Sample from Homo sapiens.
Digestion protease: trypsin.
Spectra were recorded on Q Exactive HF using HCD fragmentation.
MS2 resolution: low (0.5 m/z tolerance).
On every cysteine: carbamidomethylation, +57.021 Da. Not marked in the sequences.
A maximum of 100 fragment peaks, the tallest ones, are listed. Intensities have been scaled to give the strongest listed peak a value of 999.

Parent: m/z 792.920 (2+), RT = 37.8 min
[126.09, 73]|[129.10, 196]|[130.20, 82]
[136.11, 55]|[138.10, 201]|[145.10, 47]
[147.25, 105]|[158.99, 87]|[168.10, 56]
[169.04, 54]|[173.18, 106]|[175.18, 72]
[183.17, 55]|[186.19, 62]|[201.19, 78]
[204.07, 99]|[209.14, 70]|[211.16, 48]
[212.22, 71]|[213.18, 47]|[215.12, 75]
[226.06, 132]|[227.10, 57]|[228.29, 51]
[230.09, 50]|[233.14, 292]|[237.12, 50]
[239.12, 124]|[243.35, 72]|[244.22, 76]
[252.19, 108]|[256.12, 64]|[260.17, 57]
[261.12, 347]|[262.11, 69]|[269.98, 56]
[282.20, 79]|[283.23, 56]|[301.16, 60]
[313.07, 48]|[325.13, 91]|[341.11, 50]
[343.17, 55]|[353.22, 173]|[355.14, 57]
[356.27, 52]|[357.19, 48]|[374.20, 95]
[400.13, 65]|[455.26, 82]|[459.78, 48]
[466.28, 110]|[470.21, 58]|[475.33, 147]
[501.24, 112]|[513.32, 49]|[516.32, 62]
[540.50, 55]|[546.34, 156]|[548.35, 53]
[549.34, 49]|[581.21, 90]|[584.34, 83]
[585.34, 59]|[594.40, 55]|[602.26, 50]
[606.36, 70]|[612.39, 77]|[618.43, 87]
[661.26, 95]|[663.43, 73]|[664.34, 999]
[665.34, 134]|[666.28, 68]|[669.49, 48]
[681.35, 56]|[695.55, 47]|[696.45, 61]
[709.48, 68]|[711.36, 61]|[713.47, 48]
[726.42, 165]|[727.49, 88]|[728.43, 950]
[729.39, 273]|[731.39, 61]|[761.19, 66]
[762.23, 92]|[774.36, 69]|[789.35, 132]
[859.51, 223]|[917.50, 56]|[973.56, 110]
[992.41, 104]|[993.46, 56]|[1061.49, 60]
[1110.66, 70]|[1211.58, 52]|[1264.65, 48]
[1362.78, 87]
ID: FLITHNPTN[Deamidated]ATLNK, probability 90%; alternatively FLITHNPTNATLN[Deamidated]K, probability 5%
Positional isomers that this scan does not fully resolve.
Modifications: deamidation on N9 | Theoretical neutral mass: 1583.8308 Da | Explained intensity: 22% | Bond coverage: 5 of 13 | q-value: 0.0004
Annotated peaks (top candidate): 147.25 (y1) | 546.34 (y5) | 661.26 (y6) | 859.51 (y8) | 973.56 (y9) | 612.39 (b5) | 726.42 (b6) | 129.10 (y1-H2O) | 594.40 (b5-H2O) | 709.48 (b6-NH3) | 233.14 (a2) | 584.34 (a5) | 261.12 (y2 or b2) | 374.20 (y3 or b3) | 475.33 (y4 or b4) | 727.49 (b6 iso1)